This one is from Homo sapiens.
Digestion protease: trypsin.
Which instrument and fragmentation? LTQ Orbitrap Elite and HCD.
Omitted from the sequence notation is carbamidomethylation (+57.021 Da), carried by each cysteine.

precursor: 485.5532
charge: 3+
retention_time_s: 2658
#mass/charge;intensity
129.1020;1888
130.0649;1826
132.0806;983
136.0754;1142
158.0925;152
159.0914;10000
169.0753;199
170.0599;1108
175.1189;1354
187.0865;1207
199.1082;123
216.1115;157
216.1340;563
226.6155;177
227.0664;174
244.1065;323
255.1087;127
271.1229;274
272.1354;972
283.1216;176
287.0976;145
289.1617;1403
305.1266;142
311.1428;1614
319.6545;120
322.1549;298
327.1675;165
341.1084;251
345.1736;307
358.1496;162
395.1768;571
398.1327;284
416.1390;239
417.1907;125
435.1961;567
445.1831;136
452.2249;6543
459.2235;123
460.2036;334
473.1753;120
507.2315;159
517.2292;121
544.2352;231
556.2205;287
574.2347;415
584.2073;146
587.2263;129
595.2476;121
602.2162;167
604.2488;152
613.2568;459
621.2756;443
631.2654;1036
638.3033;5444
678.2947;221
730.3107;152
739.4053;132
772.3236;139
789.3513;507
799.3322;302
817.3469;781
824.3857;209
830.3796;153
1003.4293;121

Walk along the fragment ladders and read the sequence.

Precursor m/z = 485.5532, charge = 3+, neutral mass = 1453.638 Da.

y ions read from the C-terminal end; the starting point is water plus a proton (19.018):
y1 175.1189: +156.1011 = R
y2 289.1617: +114.0428 = N
y3 452.2249: +163.0632 = Y
y4 638.3033: +186.0784 = W
y5 824.3857: +186.0824 = W
Subtracting the last y ion from MH+: 630.26 = a stretch that the mass alone does not identify

b ions in order from the N-terminus, measured from a proton (1.007):
b2 216.1340: +215.1267 = a gap that could be K + S
b3 345.1736: +129.0396 = E
b4 460.2036: +115.0300 = D
b5 517.2292: +57.0256 = G
b? 631.2654: +114.0362 = a gap consistent with N, or G + G
b? 817.3469: +186.0815 = W
b? 1003.4293: +186.0824 = W
Difference between MH+ less water and the last b ion: 433.21 = a stretch that the mass alone does not identify

Result: [gap 215.1267]EDG[gap 114.0362]WWYNR, incomplete where a mass is shown.

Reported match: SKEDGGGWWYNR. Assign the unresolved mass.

SK weighs 215.127, for the gap of 215.1267.
GG weighs 114.043, for the gap of 114.0362.
Peptide mass: 1453.637 Da (calculated).

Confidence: confident
Assigned peaks: W immonium at 159.09, y3 at 452.22, y4 at 638.30, y4-NH3(2+) at 311.14, y2 at 289.16, y1 at 175.12, Y immonium at 136.08, b7 at 631.27, y2-NH3 at 272.14, b8 at 817.35, y3-NH3 at 435.20, b2 at 216.13, a8 at 789.35, b7-H2O at 613.26, y4-NH3 at 621.28, b4 at 460.20, int. GW at 244.11, b3 at 345.17, b8-H2O at 799.33, y5 at 824.39, y3(2+) at 226.62, b3-H2O at 327.17, int. GGGW at 358.15, int. GW-CO at 216.11, y1-NH3 at 158.09, int. DGGG at 287.10, b2-NH3 at 199.11, b9 at 1003.43, b5 at 517.23, y4(2+) at 319.65